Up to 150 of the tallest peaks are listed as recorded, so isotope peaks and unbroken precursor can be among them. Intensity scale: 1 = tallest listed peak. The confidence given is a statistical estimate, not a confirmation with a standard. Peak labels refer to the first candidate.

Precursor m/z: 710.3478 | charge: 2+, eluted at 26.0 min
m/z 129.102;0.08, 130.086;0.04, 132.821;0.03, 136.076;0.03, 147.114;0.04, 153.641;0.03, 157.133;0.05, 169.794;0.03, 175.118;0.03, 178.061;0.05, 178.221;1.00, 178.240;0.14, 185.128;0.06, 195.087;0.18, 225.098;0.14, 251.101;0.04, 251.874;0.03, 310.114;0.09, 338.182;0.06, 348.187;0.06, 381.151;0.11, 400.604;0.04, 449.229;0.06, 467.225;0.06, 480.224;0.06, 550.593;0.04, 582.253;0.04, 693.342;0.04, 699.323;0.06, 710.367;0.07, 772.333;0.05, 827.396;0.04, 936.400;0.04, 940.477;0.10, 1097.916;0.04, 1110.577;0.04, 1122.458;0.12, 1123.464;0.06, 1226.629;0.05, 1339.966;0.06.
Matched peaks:
147.114 y1
348.187 y4
449.229 y5
699.323 y7
827.396 y8
940.477 y9
1110.577 y11
195.087 b2
310.114 b3
381.151 b4
480.224 b5
129.102 y1-18
130.086 y1-17
136.076 immonium Y
Proposed sequence: GHDAVIQSYTGSGK, 0.99
PTMs: none; Mass error: +1.4 ppm; Share of listed intensity explained: 30%; Backbone bonds with an ion: 9 of 13; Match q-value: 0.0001; Observed mass: 1418.681 Da

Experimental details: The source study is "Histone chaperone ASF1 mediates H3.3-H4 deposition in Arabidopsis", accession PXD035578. Derived from Arabidopsis thaliana. Co-immunoprecipitation of epitope-tagged ASF1 from young inflorescences; urea digestion with Lys-C and trypsin; C18 desalting; 140 min nano-LC gradient on an in-house ReproSil C18 column; Orbitrap Fusion/Lumos MS/MS. The sample: strain: Col-0; method: IP-MS, 140 min gradient, Orbitrap. Cleavage enzyme: trypsin. Acquired with HCD fragmentation.